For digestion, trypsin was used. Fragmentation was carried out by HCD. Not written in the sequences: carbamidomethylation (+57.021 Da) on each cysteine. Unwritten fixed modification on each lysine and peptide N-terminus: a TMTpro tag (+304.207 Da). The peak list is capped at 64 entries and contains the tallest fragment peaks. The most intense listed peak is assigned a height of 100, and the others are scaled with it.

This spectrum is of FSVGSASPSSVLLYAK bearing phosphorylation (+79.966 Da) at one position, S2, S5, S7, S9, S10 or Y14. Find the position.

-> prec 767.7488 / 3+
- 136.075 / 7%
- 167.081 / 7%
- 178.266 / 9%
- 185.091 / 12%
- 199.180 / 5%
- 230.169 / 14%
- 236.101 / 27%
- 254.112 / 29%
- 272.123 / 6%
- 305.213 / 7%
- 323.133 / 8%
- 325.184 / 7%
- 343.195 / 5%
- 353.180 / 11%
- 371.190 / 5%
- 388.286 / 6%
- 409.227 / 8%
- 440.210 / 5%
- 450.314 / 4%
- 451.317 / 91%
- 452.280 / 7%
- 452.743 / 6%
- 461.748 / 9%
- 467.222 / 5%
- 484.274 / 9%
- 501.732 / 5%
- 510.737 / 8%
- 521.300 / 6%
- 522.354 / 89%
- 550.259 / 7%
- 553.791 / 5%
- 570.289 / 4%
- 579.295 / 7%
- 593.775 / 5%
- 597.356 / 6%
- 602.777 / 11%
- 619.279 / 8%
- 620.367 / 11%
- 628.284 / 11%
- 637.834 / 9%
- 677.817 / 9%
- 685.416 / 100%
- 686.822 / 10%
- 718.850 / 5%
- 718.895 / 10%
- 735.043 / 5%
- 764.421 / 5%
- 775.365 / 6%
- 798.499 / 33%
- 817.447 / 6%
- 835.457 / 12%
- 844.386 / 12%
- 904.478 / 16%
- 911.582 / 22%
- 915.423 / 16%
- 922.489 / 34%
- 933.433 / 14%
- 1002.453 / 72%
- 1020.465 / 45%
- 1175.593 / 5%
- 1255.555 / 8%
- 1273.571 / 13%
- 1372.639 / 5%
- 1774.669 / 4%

The modification is located at S2, i.e. FS(ph)VGSASPSSVLLYAK. b2+ at 619.279 and b4+ at 775.365 will fit S2 but will not fit S5. Agreement with b2+ at 619.279, b4+ at 775.365 and b6+ at 933.433 is found for S2 but not for S7. The fragment evidence, b2+ at 619.279, b6+ at 933.433 and b7+ at 1020.465, agrees with S2 but not with S9.

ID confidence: 0.99
Peaks accounted for:
136.075	immonium Y
167.081	internal SP-H2O
185.091	internal SP
254.112	internal SPS-H2O
272.123	internal SPS
305.213	intact tag
371.190	internal PSSV
451.317	y1+
452.280	b1+
484.274	internal PSSVL
521.300	b2-H3PO4+
522.354	y2+
597.356	internal PSSVLL
619.279	b2+
620.367	b3-H3PO4+
685.416	y3+
764.421	b5-H3PO4+
775.365	b4+
798.499	y4+
835.457	b6-H3PO4+
844.386	b5-H2O+
911.582	y5+
915.423	b6-H2O+
922.489	b7-H3PO4+
933.433	b6+
1002.453	b7-H2O+
1020.465	b7+
1273.571	b10-H2O+
1372.639	b11-H2O+